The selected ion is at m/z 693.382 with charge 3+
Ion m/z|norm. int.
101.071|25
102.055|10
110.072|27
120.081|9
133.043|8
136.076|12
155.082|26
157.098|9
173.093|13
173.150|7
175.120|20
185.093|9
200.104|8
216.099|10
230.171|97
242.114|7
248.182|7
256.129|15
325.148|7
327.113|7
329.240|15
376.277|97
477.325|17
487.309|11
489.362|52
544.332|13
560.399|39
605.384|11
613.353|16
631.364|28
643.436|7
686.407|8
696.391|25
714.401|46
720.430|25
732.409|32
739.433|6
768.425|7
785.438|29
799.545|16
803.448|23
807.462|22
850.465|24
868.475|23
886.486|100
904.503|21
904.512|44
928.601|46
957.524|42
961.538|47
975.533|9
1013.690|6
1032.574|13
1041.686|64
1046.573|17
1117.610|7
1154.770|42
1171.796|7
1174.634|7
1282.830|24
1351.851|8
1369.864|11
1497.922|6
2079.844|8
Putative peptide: (tmt)-VASGSTATAAAGPSC(cam)ALK(tmt)
Conf.: near certain, 99%
Modifications: a TMT 6/10/11-plex tag on the N-terminus, carbamidomethylation on C15 and a TMT 6/10/11-plex tag on K18; Molecular formula: C82[13C]8H154N22[15N]2O29S; Bonds covered: 16 of 17; Source protein: DNA-binding protein inhibitor ID-1 (ID1, P41134)
Interpreted peaks: y(1) at 376.28; y(2) at 489.36; y(3) at 560.40; y(4) at 720.43; y(5) at 807.46; y(6) at 904.51; y(7) at 961.54; y(8) at 1032.57; b(1) at 329.24; b(3) at 487.31; b(4) at 544.33; b(5) at 631.36; b(6) at 732.41; b(7) at 803.45; b(8) at 904.50; b(9) at 975.53; b(10) at 1046.57; b(11) at 1117.61; b(12) at 1174.63; b(5)-H2O at 613.35; b(6)-H2O at 714.40; b(7)-H2O at 785.44; b(8)-H2O at 886.49; b(9)-H2O at 957.52; int(GP) at 155.08; int(PS-CO) at 157.10; int(TA) at 173.09; int(PS) at 185.09; int(AAG) at 200.10; int(ASG) at 216.10; int(GPS) at 242.11; imm C(cam) at 133.04; intact tag at 230.17

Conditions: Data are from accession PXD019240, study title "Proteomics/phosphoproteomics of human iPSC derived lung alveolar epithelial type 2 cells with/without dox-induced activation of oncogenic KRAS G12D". The sample was taken from Homo sapiens. The sample: strain: iPSC line with NKX2-1 GFP and SFTPC tdTomato reporters; material: iPSC-derived alveolar epithelial type 2 cells; genotype: doxycycline-inducible KRAS G12D in AAVS1; extract: whole proteome; tmt mix: doxycycline vs vehicle. The protein sample was treated with trypsin for digestion. Data acquired on Q Exactive HF-X. Multiply charged fragments may be listed at their singly charged m/z, since the data were charge-deconvoluted.